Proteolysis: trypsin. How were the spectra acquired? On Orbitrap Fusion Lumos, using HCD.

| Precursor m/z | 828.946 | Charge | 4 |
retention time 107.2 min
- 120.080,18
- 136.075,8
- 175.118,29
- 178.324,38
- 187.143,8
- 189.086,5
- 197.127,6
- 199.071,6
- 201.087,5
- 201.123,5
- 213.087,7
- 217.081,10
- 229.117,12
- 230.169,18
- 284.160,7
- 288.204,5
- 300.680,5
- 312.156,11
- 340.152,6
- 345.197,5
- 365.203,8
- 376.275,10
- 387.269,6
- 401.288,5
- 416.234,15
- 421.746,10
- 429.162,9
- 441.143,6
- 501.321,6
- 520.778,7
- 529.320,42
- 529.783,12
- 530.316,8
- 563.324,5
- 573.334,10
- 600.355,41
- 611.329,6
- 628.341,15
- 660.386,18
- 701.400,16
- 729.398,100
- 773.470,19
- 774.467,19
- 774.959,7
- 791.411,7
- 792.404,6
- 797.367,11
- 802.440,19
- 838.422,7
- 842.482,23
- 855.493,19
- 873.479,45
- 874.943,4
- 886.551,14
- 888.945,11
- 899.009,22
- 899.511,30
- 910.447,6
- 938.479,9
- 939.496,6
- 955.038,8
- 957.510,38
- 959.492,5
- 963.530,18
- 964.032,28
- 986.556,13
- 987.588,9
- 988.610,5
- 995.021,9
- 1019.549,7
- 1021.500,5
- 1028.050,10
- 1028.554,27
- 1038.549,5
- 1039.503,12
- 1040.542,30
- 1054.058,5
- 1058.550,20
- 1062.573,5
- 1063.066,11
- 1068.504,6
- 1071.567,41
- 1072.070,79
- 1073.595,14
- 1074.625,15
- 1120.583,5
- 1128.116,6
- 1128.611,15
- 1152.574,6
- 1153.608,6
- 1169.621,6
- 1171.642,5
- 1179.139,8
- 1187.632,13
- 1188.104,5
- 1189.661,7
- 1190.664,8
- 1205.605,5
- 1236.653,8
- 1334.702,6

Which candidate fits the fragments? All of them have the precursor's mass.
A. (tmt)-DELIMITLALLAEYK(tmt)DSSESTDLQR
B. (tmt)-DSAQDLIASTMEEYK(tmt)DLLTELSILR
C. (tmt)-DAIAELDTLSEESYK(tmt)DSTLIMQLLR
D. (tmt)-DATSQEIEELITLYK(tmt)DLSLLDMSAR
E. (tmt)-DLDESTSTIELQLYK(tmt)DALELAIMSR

Candidate C. Matched b and y ions: 3 for A, 4 for B, 23 for C, 4 for D and 2 for E.

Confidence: secure
Fragment matches: {"175.118": "y(1) +R", "288.204": "y(2) +L", "401.288": "y(3) +L", "660.386": "y(5) +MQ", "773.470": "y(6) +I", "886.551": "y(7) +L", "1074.625": "y(9) +ST", "1189.661": "y(10) +D", "855.493": "y(12)^2 +YK(tmt)", "899.009": "y(13)^2 +S", "963.530": "y(14)^2 +E", "1028.050": "y(15)^2 +E", "1071.567": "y(16)^2 +S", "1128.116": "y(17)^2 +L", "345.197": "b(1) +(tmt)-D", "416.234": "b(2) +A", "529.320": "b(3) +I", "600.355": "b(4) +A", "729.398": "b(5) +E", "842.482": "b(6) +L", "957.510": "b(7) +D", "1058.550": "b(8) +T", "1171.642": "b(9) +L", "1019.549": "y(15)-NH3^2", "1063.066": "y(16)-NH3^2", "1169.621": "y(18)-H2O^2", "939.496": "b(7)-H2O", "1040.542": "b(8)-H2O", "1205.605": "b(18)-NH3^2", "501.321": "a(3)", "701.400": "a(5)", "189.086": "ST internal", "199.071": "DT-H2O internal", "201.087": "AE internal", "201.123": "LS internal", "217.081": "DT internal", "229.117": "LD internal", "136.075": "imm. Y", "230.169": "intact tag", "774.467": "y(6) isotope", "899.511": "y(13)^2 isotope", "964.032": "y(14)^2 isotope", "1072.070": "y(16)^2 isotope", "1190.664": "y(10) isotope"}